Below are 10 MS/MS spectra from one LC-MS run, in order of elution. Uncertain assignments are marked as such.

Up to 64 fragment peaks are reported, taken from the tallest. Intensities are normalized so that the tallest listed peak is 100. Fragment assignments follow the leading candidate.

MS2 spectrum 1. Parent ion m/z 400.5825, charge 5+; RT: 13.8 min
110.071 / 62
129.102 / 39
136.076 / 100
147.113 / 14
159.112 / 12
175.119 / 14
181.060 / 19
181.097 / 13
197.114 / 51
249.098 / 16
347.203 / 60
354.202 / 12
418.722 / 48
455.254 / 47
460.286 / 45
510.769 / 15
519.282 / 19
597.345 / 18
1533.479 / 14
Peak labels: -
Sequence: unknown
Neutral mass: 1997.876 Da

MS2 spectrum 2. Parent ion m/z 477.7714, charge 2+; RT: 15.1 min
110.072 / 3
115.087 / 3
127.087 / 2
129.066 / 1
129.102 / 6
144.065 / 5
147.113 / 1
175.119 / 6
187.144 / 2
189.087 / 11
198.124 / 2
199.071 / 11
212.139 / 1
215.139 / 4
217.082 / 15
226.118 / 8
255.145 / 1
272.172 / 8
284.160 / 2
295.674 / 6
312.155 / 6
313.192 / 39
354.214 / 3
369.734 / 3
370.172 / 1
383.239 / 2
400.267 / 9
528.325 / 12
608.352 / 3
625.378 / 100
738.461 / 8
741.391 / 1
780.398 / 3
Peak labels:
m/z 110.07: immonium H
m/z 175.12: y1
m/z 189.09: a2
m/z 199.07: b2-H2O
m/z 217.08: b2
m/z 312.16: b3-H2O
m/z 313.19: y5++
m/z 369.73: y6++
m/z 608.35: y5-NH3
m/z 625.38: y5
m/z 738.46: y6
Sequence: SELLSHLR
P(correct): 80%
Neutral mass: 953.528 Da

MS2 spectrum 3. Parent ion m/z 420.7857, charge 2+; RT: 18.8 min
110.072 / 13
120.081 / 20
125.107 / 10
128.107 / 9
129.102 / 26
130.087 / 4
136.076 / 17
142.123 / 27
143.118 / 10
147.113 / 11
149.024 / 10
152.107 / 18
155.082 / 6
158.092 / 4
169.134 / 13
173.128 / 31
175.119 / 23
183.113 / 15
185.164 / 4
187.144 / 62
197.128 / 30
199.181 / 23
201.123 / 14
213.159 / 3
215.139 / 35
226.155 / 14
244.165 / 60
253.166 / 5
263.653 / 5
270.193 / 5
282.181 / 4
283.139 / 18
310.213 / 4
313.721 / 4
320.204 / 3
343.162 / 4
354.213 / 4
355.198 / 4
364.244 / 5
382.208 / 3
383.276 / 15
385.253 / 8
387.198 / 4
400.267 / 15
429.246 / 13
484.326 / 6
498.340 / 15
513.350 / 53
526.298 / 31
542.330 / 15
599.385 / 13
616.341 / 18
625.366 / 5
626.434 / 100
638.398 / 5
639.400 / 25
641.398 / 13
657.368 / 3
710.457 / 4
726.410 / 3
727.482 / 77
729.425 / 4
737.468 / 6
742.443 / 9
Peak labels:
m/z 129.10: y1-H2O
m/z 130.09: y1-NH3
m/z 147.11: y1
m/z 187.14: a2
m/z 197.13: b2-H2O
m/z 215.14: b2
m/z 226.16: y2-H2O
m/z 244.17: y2
m/z 270.19: LR internal
m/z 310.21: b3-H2O
m/z 313.72: y5++
m/z 364.24: y6++
m/z 383.28: LLR internal
m/z 400.27: y3
m/z 484.33: TLLR internal
m/z 513.35: y4
m/z 626.43: y5
m/z 710.46: y6-NH3
m/z 727.48: y6
Sequence: LTLLRPK
P(correct): 99%
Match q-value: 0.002 | Source protein: Mucin-16 (MUC16, Q8WXI7) | Protein positions: 13533-13539 | Species: Homo sapiens | Neutral mass: 839.557 Da

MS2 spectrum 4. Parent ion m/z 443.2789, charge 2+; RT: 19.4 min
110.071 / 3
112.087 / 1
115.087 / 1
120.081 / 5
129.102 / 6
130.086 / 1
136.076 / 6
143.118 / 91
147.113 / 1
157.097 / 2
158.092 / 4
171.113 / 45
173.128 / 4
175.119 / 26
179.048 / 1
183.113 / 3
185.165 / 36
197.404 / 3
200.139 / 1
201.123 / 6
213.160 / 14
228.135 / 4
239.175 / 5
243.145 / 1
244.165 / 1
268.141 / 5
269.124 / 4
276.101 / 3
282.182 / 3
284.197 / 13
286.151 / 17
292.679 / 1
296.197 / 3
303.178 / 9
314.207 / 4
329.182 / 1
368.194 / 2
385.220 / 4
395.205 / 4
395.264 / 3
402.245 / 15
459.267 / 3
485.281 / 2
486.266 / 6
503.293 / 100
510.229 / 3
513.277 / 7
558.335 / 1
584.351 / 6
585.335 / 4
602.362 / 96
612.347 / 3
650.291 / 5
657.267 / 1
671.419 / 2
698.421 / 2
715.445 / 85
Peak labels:
m/z 112.09: immonium R-NH3
m/z 143.12: a2
m/z 158.09: y1-NH3
m/z 171.11: b2
m/z 173.13: SL-CO internal
m/z 175.12: y1
m/z 183.11: SL-H2O internal
m/z 200.14: IN-CO internal
m/z 201.12: SL internal
m/z 228.14: IN internal
m/z 284.20: b3
m/z 292.68: y5-H2O++
m/z 296.20: SLL-H2O internal
m/z 314.21: SLL internal
m/z 584.35: y5-H2O
m/z 585.34: y5-NH3
m/z 602.36: y5
m/z 698.42: y6-NH3
m/z 715.45: y6
Sequence: GIINSLLR
P(correct): 60%
Neutral mass: 884.543 Da

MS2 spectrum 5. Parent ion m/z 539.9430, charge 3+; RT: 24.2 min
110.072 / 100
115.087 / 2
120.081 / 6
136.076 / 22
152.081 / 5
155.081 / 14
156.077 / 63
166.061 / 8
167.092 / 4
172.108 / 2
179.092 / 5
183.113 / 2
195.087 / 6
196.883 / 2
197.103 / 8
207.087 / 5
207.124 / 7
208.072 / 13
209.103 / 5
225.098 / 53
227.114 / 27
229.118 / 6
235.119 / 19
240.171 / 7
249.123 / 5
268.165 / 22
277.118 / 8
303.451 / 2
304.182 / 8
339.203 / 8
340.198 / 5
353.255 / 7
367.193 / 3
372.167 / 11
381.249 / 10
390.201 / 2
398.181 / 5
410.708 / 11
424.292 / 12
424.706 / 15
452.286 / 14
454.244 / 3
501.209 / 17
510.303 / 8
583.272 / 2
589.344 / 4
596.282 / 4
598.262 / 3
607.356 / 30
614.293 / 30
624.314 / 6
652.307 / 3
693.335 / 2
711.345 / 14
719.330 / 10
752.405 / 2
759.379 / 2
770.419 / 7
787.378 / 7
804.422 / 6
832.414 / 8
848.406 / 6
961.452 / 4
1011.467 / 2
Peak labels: -
Sequence: not identified
Neutral mass: 1616.807 Da

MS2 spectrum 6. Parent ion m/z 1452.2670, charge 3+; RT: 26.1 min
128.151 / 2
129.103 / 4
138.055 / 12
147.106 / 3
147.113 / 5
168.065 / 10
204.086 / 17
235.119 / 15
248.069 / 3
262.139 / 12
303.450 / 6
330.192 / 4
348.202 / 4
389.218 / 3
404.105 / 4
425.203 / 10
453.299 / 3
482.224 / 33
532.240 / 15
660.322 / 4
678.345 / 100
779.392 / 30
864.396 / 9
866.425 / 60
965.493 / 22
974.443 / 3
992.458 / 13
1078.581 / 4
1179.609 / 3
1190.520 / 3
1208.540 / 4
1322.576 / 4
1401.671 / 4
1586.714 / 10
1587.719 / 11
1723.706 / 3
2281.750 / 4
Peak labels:
m/z 129.10: y1-H2O
m/z 147.11: y1
m/z 235.12: b2
m/z 248.07: SC(cam) internal
m/z 262.14: y2
m/z 330.19: b3-H2O
m/z 348.20: b3
m/z 425.20: y3
m/z 482.22: y4
m/z 532.24: PVGYD internal
m/z 678.35: y6
m/z 779.39: y7
m/z 864.40: b7
m/z 866.43: y8
m/z 965.49: y9
m/z 974.44: b8-H2O
m/z 992.46: b8
m/z 1078.58: y10
m/z 1190.52: b10-H2O
m/z 1208.54: b10
m/z 1322.58: b11
m/z 1586.71: y14
m/z 1587.72: y14 M+1
Sequence: HPINSEWQTDNC(cam)ETC(cam)TC(cam)YETEISC(cam)C(cam)TLVSTPVGYDK
P(correct): 90%
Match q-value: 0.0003 | Source protein: Beta-microseminoprotein (MSMB, P08118) | Protein positions: 46-81 | Species: Homo sapiens | Neutral mass: 4353.779 Da

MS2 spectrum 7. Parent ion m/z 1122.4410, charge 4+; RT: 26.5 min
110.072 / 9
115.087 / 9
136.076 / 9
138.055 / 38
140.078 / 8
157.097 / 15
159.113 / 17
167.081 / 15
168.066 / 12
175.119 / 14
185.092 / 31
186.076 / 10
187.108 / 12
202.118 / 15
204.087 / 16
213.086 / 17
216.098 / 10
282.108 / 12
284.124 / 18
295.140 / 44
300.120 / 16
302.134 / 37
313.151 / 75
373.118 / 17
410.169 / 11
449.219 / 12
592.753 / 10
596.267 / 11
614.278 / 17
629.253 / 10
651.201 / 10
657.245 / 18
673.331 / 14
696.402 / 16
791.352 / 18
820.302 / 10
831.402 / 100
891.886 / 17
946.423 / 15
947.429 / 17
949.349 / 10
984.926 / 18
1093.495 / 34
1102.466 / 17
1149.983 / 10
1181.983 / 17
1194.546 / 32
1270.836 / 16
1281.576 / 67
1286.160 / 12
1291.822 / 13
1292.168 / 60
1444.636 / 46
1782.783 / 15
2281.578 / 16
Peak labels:
m/z 110.07: immonium H
m/z 136.08: immonium Y
m/z 157.10: PS-CO internal
m/z 159.11: a2
m/z 167.08: PS-H2O internal
m/z 175.12: y1
m/z 185.09: PS internal
m/z 187.11: b2
m/z 213.09: DP internal
m/z 216.10: SQ internal
m/z 282.11: SDP-H2O internal
m/z 284.12: b3-H2O
m/z 295.14: PSQ-H2O internal
m/z 300.12: SDP internal
m/z 302.13: b3
m/z 313.15: PSQ internal
m/z 373.12: PC(cam)D internal
m/z 596.27: b6-H2O
m/z 614.28: b6
m/z 657.25: PC(cam)DFH internal
m/z 673.33: y5
m/z 791.35: y13++
m/z 831.40: y7
m/z 891.89: y16++
m/z 946.42: y8
m/z 947.43: y8 M+1
m/z 984.93: y17++
m/z 1093.50: y9
m/z 1149.98: y20-CH4SO++
m/z 1181.98: y20++
m/z 1194.55: y10
m/z 1281.58: y11
m/z 1291.82: y31+++
m/z 1444.64: y12
m/z 1782.78: y16
Sequence: VSDPSQPC(cam)DFHYEC(cam)EC(cam)IC(cam)SM(ox)WGGSHYSTFDGTSYTFR
P(correct): 90%
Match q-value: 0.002 | Source protein: Mucin-5B (MUC5B, Q9HC84) | Protein positions: 5058-5094 | Species: Homo sapiens | Neutral mass: 4485.735 Da

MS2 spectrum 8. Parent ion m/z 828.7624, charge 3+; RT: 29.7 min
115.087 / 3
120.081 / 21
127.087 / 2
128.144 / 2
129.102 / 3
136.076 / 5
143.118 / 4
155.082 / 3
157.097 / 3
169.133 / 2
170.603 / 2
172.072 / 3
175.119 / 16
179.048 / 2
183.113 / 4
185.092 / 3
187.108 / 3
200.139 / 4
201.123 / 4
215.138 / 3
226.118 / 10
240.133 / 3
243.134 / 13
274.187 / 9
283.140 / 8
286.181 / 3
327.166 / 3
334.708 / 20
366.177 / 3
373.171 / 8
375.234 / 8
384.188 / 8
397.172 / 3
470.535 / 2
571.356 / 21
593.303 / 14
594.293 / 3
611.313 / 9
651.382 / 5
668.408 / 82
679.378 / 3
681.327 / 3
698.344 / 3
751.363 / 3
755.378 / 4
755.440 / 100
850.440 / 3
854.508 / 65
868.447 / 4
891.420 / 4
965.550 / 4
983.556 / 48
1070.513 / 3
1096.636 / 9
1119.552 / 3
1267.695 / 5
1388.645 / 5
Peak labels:
m/z 120.08: immonium F
m/z 127.09: a2
m/z 155.08: b2
m/z 157.10: SP-CO internal
m/z 172.07: GN internal
m/z 175.12: y1
m/z 183.11: IS-H2O internal
m/z 185.09: SP internal
m/z 187.11: VS internal
m/z 201.12: IS internal
m/z 215.14: LE-CO internal
m/z 226.12: PQ internal
m/z 243.13: LE internal
m/z 274.19: y2
m/z 283.14: b3
m/z 286.18: y5++
m/z 327.17: PQT internal
m/z 334.71: y6++
m/z 366.18: b4-H2O
m/z 373.17: SGLD internal
m/z 375.23: y3
m/z 384.19: b4
m/z 571.36: y5
m/z 593.30: b7-H2O
m/z 594.29: b7-NH3
m/z 611.31: b7
m/z 651.38: y6-NH3
m/z 668.41: y6
m/z 698.34: b8
m/z 755.44: y7
m/z 850.44: b10-H2O
m/z 854.51: y8
m/z 868.45: b10
m/z 965.55: y9-H2O
m/z 983.56: y9
m/z 1070.51: b12
m/z 1096.64: y10
m/z 1267.70: y12
m/z 1388.65: b15
Sequence: GPQTGGISGLDSFGNLEVSPPVTVR
P(correct): 99%
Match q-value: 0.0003 | Source protein: Protein-arginine deiminase type-4 (PADI4, Q9UM07) | Protein positions: 395-419 | Species: Homo sapiens | Neutral mass: 2483.265 Da

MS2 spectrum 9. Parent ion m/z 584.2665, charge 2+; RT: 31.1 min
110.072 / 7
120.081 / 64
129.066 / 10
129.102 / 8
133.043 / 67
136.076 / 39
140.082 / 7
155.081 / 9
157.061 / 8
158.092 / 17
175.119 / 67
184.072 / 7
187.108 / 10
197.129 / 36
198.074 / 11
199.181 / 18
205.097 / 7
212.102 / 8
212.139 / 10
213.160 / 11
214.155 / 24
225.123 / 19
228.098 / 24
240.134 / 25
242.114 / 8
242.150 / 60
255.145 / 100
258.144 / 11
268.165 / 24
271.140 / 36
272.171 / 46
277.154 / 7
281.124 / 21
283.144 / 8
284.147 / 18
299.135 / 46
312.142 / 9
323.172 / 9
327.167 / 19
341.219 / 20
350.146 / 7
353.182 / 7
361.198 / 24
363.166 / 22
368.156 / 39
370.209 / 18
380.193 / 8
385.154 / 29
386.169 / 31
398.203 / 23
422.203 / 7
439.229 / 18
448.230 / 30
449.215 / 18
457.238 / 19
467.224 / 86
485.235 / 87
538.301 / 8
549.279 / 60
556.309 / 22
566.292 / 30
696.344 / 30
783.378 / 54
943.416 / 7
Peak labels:
m/z 120.08: immonium F
m/z 133.04: immonium C(cam)
m/z 158.09: y1-NH3
m/z 175.12: y1
m/z 197.13: a2
m/z 225.12: b2
m/z 361.20: y2
m/z 385.15: b3
m/z 448.23: y3
m/z 549.28: y4
m/z 696.34: y5
m/z 783.38: y6
m/z 943.42: y7
Sequence: (pyro)-QLC(cam)SFTSWR
P(correct): 99%
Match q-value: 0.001 | Source protein: Mucin-4 (MUC4, Q99102) | Protein positions: 4608-4616 | Species: Homo sapiens | Neutral mass: 1166.518 Da

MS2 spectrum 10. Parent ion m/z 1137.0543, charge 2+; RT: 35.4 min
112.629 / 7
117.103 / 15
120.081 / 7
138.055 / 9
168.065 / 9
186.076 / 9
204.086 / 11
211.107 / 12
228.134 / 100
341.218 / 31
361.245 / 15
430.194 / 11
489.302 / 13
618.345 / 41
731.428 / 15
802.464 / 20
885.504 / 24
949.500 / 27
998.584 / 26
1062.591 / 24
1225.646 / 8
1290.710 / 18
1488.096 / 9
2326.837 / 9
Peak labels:
m/z 120.08: immonium F
m/z 211.11: b2-NH3
m/z 228.13: b2
m/z 341.22: b3
m/z 361.25: y3
m/z 430.19: LSND internal
m/z 489.30: y4
m/z 618.35: y5
m/z 731.43: y6
m/z 802.46: y7
m/z 885.50: y8-CH4SO
m/z 949.50: y8
m/z 998.58: y9-CH4SO
m/z 1062.59: y9
m/z 1225.65: y10
Sequence: VQLSNDFDEYIM(ox)AIEQTIK
P(correct): 99%
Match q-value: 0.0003 | Source protein: Complement C3 (C3, P01024) | Protein positions: 1552-1570 | Species: Homo sapiens | Neutral mass: 2272.094 Da

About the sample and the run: Species of origin: Homo sapiens. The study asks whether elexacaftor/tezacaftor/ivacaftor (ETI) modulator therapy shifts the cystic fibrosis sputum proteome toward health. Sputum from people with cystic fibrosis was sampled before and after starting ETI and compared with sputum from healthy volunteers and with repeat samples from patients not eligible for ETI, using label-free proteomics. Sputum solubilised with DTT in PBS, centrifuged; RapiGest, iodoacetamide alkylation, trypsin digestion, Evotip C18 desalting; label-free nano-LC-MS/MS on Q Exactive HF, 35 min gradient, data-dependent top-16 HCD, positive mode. The sample: material: sputum. Proteins were digested with trypsin. Instrument: Q Exactive HF.